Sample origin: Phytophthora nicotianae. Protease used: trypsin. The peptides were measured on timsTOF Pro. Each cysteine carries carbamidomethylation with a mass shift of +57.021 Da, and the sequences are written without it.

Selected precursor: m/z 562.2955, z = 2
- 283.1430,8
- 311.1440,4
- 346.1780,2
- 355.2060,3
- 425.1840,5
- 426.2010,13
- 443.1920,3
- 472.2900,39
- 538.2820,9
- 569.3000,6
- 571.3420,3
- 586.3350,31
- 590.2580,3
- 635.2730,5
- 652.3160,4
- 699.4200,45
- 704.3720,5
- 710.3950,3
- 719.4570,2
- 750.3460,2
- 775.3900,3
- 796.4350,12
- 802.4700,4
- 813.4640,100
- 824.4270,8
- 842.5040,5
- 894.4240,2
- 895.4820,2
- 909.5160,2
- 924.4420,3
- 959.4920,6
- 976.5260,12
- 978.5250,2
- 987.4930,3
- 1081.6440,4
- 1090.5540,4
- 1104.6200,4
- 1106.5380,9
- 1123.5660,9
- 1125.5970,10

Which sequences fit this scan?
FYNLNPVTR (prob. 90%)

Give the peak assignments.
283.1430 (a2), 311.1440 (b2), 425.1840 (b3), 472.2900 (y4), 569.3000 (y5-NH3), 586.3350 (y5), 652.3160 (b5), 699.4200 (y6), 796.4350 (y7-NH3), 813.4640 (y7), 959.4920 (y8-NH3), 976.5260 (y8)